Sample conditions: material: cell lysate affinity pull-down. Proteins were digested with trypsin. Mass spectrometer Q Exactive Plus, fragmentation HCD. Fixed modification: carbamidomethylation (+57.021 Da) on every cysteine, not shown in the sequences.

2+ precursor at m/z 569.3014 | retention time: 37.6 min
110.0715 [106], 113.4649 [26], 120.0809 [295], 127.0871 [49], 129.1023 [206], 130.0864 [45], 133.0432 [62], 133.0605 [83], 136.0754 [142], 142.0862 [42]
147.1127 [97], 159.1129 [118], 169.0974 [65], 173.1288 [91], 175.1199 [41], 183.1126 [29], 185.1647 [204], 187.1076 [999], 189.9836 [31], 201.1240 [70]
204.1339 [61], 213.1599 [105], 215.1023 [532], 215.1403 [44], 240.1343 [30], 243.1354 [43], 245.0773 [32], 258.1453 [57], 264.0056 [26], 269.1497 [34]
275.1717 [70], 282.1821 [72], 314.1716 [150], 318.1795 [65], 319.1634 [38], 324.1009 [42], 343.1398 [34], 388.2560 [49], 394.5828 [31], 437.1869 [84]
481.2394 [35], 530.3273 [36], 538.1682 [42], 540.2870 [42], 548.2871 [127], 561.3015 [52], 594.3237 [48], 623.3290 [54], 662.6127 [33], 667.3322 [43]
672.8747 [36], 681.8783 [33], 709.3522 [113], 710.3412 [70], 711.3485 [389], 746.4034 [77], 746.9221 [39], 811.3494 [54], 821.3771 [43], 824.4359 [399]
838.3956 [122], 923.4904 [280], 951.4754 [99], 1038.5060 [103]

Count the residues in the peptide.
It has 9 residues.

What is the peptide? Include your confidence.
DVVLYCLQK
Conf.: confident

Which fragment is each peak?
[(129.1023, "y1-H2O"), (130.0864, "y1-NH3"), (133.0432, "C(cam) immonium"), (136.0754, "Y immonium"), (147.1127, "y1"), (185.1647, "int(VL-CO)"), (187.1076, "a2"), (213.1599, "int(VL)"), (215.1023, "b2"), (258.1453, "y2-NH3"), (275.1717, "y2"), (314.1716, "b3"), (324.1009, "int(YC)"), (388.2560, "y3"), (437.1869, "int(LYC)"), (548.2871, "y4"), (711.3485, "y5"), (824.4359, "y6")]

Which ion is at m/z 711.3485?
m/z 711.3485 corresponds to y5, i.e. the last 5 residues (YCLQK), charge 1+.

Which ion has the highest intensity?
m/z 187.1076 is labelled a2, which refers to the first 2 residues (DV), charge 1+, minus CO.